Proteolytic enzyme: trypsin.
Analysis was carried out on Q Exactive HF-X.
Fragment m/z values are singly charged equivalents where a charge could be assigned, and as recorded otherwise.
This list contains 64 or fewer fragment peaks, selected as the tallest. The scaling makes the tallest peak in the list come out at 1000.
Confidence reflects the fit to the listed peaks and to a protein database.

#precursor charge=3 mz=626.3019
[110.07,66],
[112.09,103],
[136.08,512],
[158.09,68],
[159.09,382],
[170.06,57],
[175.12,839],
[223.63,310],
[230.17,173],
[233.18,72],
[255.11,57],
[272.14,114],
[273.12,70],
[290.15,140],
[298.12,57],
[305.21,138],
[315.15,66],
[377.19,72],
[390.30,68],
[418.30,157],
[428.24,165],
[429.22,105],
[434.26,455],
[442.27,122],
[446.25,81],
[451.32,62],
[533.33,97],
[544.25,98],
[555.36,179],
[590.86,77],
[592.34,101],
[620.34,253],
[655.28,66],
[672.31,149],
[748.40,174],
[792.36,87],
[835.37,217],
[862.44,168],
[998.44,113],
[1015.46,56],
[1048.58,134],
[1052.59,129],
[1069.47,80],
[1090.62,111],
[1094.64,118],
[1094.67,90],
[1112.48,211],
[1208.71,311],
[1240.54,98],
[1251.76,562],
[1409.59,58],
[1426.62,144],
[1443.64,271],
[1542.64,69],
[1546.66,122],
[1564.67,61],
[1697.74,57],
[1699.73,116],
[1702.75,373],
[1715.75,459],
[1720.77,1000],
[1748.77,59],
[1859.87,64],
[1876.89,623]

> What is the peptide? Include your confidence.
1) [TMTpro]-EWQNYYQDRDR (prob. 99%)

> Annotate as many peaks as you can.
112.09 imm. R-NH3; 136.08 imm. Y; 158.09 y1-NH3; 159.09 imm. W; 175.12 y1; 223.63 y3^2; 272.14 y2-H2O; 273.12 y2-NH3; 290.15 y2; 305.21 cleaved tag; 315.15 int WQ; 428.24 y3-H2O; 429.22 y3-NH3; 434.26 b1; 446.25 y3; 544.25 y4-NH3; 592.34 a2; 620.34 b2; 672.31 y5-NH3; 748.40 b3; 835.37 y6-NH3; 862.44 b4; 998.44 y7-NH3; 1015.46 y7; 1112.48 y8-NH3; 1240.54 y9-NH3; 1426.62 y10-NH3; 1443.64 y10; 1876.89 precursor

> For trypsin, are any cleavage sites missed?
It contains 1, located after R9.

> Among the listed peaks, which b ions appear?
b1, b2, b3 and b4.